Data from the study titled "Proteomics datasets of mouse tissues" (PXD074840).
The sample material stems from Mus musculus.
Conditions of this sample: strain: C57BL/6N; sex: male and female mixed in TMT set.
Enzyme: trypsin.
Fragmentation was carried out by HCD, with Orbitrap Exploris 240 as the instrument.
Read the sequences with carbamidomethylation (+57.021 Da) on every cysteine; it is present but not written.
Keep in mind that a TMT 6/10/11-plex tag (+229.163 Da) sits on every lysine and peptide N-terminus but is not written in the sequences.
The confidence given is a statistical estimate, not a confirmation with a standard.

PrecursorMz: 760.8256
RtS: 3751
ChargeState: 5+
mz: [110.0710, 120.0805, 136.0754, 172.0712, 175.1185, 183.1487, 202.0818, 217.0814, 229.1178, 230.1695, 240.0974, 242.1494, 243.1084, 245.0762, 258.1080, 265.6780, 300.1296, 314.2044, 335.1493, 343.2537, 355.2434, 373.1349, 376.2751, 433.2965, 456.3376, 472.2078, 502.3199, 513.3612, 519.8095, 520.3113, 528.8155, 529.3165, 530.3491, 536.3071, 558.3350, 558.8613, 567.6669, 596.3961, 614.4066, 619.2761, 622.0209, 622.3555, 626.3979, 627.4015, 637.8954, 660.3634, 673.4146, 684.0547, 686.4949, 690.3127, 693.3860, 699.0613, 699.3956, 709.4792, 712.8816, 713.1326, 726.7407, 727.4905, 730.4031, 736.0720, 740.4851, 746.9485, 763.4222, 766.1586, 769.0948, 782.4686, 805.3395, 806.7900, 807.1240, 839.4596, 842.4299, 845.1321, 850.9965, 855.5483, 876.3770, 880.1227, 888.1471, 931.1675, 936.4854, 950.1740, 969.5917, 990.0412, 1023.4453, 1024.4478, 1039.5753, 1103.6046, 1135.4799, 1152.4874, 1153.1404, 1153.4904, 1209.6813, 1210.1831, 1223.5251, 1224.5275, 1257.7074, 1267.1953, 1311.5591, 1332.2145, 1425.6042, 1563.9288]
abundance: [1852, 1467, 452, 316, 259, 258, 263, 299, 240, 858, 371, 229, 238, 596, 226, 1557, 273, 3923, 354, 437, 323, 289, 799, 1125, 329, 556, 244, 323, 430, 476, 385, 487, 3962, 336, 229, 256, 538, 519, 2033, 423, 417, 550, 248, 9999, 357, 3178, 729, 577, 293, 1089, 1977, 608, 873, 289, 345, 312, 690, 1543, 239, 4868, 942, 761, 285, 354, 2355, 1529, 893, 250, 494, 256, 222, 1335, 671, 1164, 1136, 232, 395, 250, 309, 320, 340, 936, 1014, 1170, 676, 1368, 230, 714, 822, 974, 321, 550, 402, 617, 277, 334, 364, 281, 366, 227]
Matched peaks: imm(H) at 110.0710 | imm(F) at 120.0805 | imm(Y) at 136.0754 | internal GN at 172.0712 | internal DE-CO at 217.0814 | internal ID at 229.1178 | cleaved tag at 230.1695 | internal EQ-H2O at 240.0974 | internal DE at 245.0762 | internal EQ at 258.1080 | y3²⁺ at 265.6780 | internal QGN at 300.1296 | y4²⁺ at 314.2044 | internal DEQ at 373.1349 | y1 at 376.2751 | y2 at 433.2965 | b5²⁺ at 502.3199 | y3 at 530.3491 | b6²⁺ at 558.8613 | b12³⁺ at 567.6669 | b13³⁺ at 622.0209 | b13³⁺+i at 622.3555 | y4 at 627.4015 | b8²⁺ at 637.8954 | b14³⁺ at 660.3634 | b9²⁺ at 673.4146 | b2 at 686.4949 | b15³⁺ at 693.3860 | b16³⁺ at 736.0720 | y5 at 740.4851 | b10²⁺ at 746.9485 | b17³⁺ at 769.0948 | b11²⁺ at 782.4686 | b18³⁺ at 806.7900 | b18³⁺+i at 807.1240 | b19³⁺ at 845.1321 | b12²⁺ at 850.9965 | b20³⁺ at 888.1471 | b14²⁺ at 990.0412 | b15²⁺ at 1039.5753 | b16²⁺ at 1103.6046 | b17²⁺ at 1153.1404 | b18²⁺ at 1209.6813 | b18²⁺+i at 1210.1831 | b19²⁺ at 1267.1953 | b11 at 1563.9288
Likeliest peptide: VKPGYLGTAFAHYDVQVIDEQGNVLPPGK
Estimated confidence: 0.99
Mods: only the fixed ones
Elemental formula: C167[13C]12H278N39[15N]3O48
Calculated monoisotopic mass: 3799.0917 Da
Share of listed intensity explained: 67%
Cleavages seen: 21 of 28
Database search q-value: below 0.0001
Neutral mass: 3799.092 Da
Residues whose order the peaks leave open: V1-K2, P3-Y5, G7-T8, Q21-V24
Probably mixed in: IIGTLQNSAEFADAFHCR [z=3] - y1 at 175.1185 | y2 at 335.1493 | b2 at 456.3376 | y3 at 472.2078 | b3 at 513.3612 | b4 at 614.4066 | y4 at 619.2761 | y5 at 690.3127 | b5 at 727.4905 | y6 at 805.3395 | b6 at 855.5483 | y7 at 876.3770 | b7 at 969.5917 | y8 at 1023.4453 | y9 at 1152.4874 | y10 at 1223.5251